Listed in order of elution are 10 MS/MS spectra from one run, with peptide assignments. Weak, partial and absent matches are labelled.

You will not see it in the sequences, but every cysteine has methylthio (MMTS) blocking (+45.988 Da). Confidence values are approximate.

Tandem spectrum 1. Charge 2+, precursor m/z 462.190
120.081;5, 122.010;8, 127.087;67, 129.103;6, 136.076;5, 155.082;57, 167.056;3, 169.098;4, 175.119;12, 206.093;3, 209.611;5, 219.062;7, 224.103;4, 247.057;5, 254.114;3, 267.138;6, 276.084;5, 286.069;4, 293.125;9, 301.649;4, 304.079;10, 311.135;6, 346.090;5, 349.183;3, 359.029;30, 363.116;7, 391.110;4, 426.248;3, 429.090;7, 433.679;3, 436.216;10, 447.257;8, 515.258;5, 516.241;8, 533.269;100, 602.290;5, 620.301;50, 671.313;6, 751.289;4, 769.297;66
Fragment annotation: a(2) = 127.087, b(2) = 155.082, y(1) = 175.119, int(PC-CO) = 219.062, int(PC) = 247.057, y(5)++ = 267.138, a(3) = 276.084, b(3)-H2O = 286.069, y(6)-H2O++ = 301.649, b(3) = 304.079, y(3) = 349.183, a(4) = 363.116, b(4) = 391.110, y(8)++ = 433.679, y(4) = 436.216, y(5)-H2O = 515.258, y(5)-NH3 = 516.241, y(5) = 533.269, y(6)-H2O = 602.290, y(6) = 620.301, y(7)-H2O = 751.289, y(7) = 769.297
Shortlist:
* GPCSPSSSR (prob. 99%)
Molecular formula: C34H58N12O14S2; Monoisotopic mass: 922.3637 Da; Backbone bonds with an ion: 7 of 8; Source protein: Corneodesmosin (CDSN, Q15517); Neutral mass: 922.365 Da

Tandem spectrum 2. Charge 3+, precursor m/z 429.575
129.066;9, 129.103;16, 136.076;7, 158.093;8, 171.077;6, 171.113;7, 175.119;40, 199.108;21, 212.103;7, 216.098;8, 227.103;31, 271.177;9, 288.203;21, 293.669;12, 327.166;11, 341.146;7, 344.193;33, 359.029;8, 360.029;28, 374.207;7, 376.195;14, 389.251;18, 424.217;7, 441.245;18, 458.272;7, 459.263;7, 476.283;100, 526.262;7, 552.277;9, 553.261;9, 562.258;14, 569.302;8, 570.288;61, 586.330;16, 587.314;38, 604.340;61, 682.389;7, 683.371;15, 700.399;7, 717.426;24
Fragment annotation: y(1)-NH3 = 158.093, y(1) = 175.119, int(PE-CO) = 199.108, int(NP) = 212.103, int(TN) = 216.098, int(PE) = 227.103, y(2)-NH3 = 271.177, y(2) = 288.203, y(5)-H2O++ = 293.669, b(3)-NH3 = 327.166, int(NPE) = 341.146, b(3) = 344.193, y(3) = 389.251, b(4)-NH3 = 424.217, b(4) = 441.245, y(4)-H2O = 458.272, y(4) = 476.283, b(5)-H2O = 552.277, b(5)-NH3 = 553.261, b(5) = 570.288, y(5)-H2O = 586.330, y(5)-NH3 = 587.314, y(5) = 604.340, b(6) = 683.371, y(6)-NH3 = 700.399, y(6) = 717.426
Shortlist:
* KTNPEIQSTLR (prob. 99%)
Molecular formula: C54H95N17O19; Monoisotopic mass: 1285.6990 Da; Backbone bonds with an ion: 8 of 10; Source protein: Caspase-14 (CASP14, P31944); Neutral mass: 1285.703 Da

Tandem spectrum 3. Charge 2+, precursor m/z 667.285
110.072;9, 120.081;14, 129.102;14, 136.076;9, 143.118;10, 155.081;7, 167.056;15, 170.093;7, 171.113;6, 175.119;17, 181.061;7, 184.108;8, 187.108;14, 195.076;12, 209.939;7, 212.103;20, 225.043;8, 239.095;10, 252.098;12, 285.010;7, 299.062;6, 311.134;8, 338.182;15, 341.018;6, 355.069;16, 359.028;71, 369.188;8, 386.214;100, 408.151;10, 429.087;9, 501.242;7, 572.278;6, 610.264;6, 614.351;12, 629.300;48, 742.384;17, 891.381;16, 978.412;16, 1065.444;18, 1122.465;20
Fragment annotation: int(IG-CO) = 143.118, int(PG) = 155.081, int(IG) = 171.113, y(1) = 175.119, a(2) = 184.108, b(2)-NH3 = 195.076, b(2) = 212.103, b(3)-NH3 = 252.098, y(3)-NH3 = 369.188, y(3) = 386.214, y(4) = 501.242, y(5) = 572.278, y(12)++ = 610.264, y(6) = 629.300, y(7) = 742.384, y(8) = 891.381, y(9) = 978.412, y(10) = 1065.444, y(11) = 1122.465
Shortlist:
* NPGSSCIGADPNR (prob. 99%)
Molecular formula: C51H84N18O20S2; Monoisotopic mass: 1332.5551 Da; Backbone bonds with an ion: 11 of 12; Source protein: Carboxypeptidase A4 (CPA4, Q9UI42); Neutral mass: 1332.555 Da

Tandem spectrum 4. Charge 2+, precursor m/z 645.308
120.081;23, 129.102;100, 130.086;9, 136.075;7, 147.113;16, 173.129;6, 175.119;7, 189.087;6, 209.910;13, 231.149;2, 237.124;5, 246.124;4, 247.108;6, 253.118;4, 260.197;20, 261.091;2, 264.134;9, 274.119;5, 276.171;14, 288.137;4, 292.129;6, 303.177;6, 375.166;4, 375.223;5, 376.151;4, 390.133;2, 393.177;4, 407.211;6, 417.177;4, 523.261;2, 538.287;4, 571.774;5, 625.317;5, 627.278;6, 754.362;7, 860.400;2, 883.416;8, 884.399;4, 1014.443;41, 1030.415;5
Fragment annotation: Imm-F = 120.081, y(1)-H2O = 129.102, y(1)-NH3 = 130.086, Imm-Y = 136.075, y(1) = 147.113, y(2) = 260.197, int(ME) = 261.091, b(2) = 276.171, y(3) = 375.223, int(MEE) = 390.133, b(3) = 407.211, y(4) = 538.287, y(9)++ = 571.774, y(5) = 625.317, y(6) = 754.362, y(8) = 1014.443, b(8) = 1030.415
Shortlist:
* FKMEESYDLK (prob. 99%)
Molecular formula: C58H88N12O19S; Monoisotopic mass: 1288.6009 Da; Backbone bonds with an ion: 9 of 9; Source protein: Serpin B4 (SERPINB4, P48594); Neutral mass: 1288.601 Da

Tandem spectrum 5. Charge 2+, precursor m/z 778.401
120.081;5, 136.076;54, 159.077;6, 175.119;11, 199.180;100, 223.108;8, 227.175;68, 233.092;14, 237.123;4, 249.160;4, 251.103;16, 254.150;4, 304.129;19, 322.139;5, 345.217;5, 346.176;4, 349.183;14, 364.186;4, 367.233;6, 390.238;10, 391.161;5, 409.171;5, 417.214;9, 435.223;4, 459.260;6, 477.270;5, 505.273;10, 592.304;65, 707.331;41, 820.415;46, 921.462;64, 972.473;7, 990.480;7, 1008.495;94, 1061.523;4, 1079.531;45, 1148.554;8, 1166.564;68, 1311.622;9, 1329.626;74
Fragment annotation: no assignments
Shortlist: not identified
Neutral mass: 1554.787 Da

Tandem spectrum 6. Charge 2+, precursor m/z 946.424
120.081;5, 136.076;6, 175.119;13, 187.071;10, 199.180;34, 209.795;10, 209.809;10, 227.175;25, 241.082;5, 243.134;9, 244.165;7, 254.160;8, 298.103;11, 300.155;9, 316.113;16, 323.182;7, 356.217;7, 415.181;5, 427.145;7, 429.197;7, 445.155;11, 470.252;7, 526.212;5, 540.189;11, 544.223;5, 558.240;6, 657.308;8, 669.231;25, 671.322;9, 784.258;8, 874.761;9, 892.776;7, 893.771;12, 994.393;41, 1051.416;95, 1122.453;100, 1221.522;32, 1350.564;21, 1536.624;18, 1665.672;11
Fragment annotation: y(1) = 175.119, int(EG) = 187.071, a(2) = 199.180, b(2) = 227.175, int(LE) = 243.134, int(EGE-H2O) = 298.103, int(LEG) = 300.155, int(EGE) = 316.113, b(3) = 356.217, int(GEEV) = 415.181, int(LEGE) = 429.197, int(EGEE) = 445.155, y(9)++ = 526.212, y(4) = 540.189, y(5) = 669.231, b(6) = 671.322, y(6) = 784.258, y(8) = 994.393, y(9) = 1051.416, y(10) = 1122.453, y(11) = 1221.522, y(12) = 1350.564, y(14) = 1536.624, y(15) = 1665.672
Shortlist:
* LLEGEEVAGPLDESCER (prob. 99%)
Molecular formula: C77H126N20O31S2; Monoisotopic mass: 1890.8339 Da; Backbone bonds with an ion: 11 of 16; Source protein: SH2 domain-containing protein 3A (SH2D3A, Q9BRG2); Neutral mass: 1890.833 Da

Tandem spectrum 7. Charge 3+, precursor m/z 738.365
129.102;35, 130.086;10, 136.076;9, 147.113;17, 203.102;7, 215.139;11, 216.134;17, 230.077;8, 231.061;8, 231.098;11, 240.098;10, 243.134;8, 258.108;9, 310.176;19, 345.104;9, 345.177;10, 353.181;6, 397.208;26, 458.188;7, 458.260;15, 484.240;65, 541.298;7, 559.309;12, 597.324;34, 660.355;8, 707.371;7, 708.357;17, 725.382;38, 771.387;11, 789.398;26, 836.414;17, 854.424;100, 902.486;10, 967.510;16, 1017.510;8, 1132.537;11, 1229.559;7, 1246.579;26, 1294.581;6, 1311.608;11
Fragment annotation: no assignments
Shortlist: no peptide assigned
Neutral mass: 2212.073 Da

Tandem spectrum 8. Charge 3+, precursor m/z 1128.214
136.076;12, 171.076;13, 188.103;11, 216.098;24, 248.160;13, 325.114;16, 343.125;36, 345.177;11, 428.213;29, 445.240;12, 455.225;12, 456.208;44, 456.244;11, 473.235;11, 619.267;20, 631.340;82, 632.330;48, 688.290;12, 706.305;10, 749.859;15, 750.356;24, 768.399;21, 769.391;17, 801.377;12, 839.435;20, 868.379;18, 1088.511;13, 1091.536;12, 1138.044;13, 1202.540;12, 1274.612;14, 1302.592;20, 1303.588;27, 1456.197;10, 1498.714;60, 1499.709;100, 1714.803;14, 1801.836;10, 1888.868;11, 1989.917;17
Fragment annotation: Imm-Y = 136.076, a(2) = 188.103, b(2) = 216.098, y(2) = 248.160, b(4)-NH3 = 343.125, y(3)-NH3 = 345.177, y(4)-H2O = 445.240, b(5)-H2O = 455.225, b(5)-NH3 = 456.208, b(5) = 473.235, b(6)-NH3 = 619.267, y(6) = 631.340, b(7)-NH3 = 706.305, y(14)++ = 749.859, y(14)++ iso1 = 750.356, y(7) = 768.399, y(8) = 839.435, b(11)-H2O = 1091.536, y(12) = 1302.592, y(12) iso1 = 1303.588, y(14) = 1498.714, y(14) iso1 = 1499.709
Shortlist:
* QSSGLYSLSSVVSVTSSSQPVTCNVAHPATNTK (prob. 90%)
Molecular formula: C141H232N40O52S2; Monoisotopic mass: 3381.6181 Da; Backbone bonds with an ion: 8 of 32; Neutral mass: 3381.620 Da

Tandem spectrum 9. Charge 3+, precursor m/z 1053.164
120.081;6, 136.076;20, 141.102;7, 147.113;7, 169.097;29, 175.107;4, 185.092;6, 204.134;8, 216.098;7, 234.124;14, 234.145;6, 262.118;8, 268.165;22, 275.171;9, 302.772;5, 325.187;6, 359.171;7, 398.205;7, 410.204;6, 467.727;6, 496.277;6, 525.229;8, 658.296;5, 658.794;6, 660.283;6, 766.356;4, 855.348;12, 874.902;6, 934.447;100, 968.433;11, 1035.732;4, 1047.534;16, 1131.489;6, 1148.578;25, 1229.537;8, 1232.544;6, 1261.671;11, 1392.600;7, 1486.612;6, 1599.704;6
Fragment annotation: Imm-F = 120.081, Imm-Y = 136.076, int(PA-CO) = 141.102, y(1) = 147.113, int(PA) = 169.097, int(PS) = 185.092, y(2) = 204.134, int(SQ) = 216.098, a(2) = 234.124, b(2) = 262.118, y(3) = 275.171, b(3) = 359.171, int(PATQ) = 398.205, int(PPSQ) = 410.204, y(9)++ = 467.727, int(PPSQD) = 525.229, int(PATQCL) = 660.283, y(7) = 766.356, y(9) = 934.447, y(10) = 1047.534, y(11) = 1148.578, b(12) = 1229.537, y(12) = 1261.671, b(13) = 1392.600
Shortlist:
* NFPPSQDASGDLYTTSSQLTLPATQCLAGK (prob. 90%)
Molecular formula: C135H213N35O48S2; Monoisotopic mass: 3156.4744 Da; Backbone bonds with an ion: 12 of 29; Source protein: Immunoglobulin heavy constant alpha 1 (IGHA1, P01876); Neutral mass: 3156.470 Da

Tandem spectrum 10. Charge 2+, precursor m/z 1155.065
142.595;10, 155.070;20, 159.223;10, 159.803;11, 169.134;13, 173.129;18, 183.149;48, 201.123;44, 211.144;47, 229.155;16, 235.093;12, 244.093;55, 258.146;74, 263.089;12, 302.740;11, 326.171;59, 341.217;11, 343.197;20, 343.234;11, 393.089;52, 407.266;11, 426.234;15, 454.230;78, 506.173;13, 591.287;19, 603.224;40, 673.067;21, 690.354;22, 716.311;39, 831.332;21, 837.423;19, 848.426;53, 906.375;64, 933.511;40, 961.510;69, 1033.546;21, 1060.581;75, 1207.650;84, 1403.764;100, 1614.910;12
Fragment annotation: a(2) = 173.129, int(LP-CO) = 183.149, b(2) = 201.123, int(LP) = 211.144, int(CI-CO) = 235.093, int(EN) = 244.093, b(3) = 258.146, int(CI) = 263.089, int(PID) = 326.171, int(DQC) = 393.089, int(PVPI) = 407.266, int(LPEN) = 454.230, int(IDQC) = 506.173, int(PENHI) = 591.287, int(PIDQC) = 603.224, int(PENHIV) = 690.354, int(PIDQCI) = 716.311, b(8) = 848.426, y(8) = 906.375, a(9) = 933.511, b(9) = 961.510, b(10) = 1060.581, b(11) = 1207.650, b(13) = 1403.764
Shortlist:
* SLGLPENHIVFPVPIDQCIDG (prob. 90%)
Molecular formula: C103H161N25O31S2; Monoisotopic mass: 2308.1232 Da; Backbone bonds with an ion: 7 of 20; Source protein: Neutrophil gelatinase-associated lipocalin (LCN2, P80188); Neutral mass: 2308.115 Da

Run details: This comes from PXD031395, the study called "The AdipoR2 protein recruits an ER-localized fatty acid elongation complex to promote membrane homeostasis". The study covers Caenorhabditis elegans and Homo sapiens. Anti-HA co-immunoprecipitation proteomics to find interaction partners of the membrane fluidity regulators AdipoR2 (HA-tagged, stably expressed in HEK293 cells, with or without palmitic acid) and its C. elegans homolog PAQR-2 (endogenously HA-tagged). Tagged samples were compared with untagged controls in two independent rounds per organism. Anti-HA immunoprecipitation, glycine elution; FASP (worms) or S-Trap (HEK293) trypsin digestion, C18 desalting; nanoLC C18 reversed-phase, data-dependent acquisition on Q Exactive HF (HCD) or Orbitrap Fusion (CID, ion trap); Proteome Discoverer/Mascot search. Experimental condition: strain: HEK293; material: cells; genotype: HA::AdipoR2 stable expression; extract: anti-HA immunoprecipitate; method: Q Exactive HF, HCD. enzyme=trypsin. Dissociation method: HCD.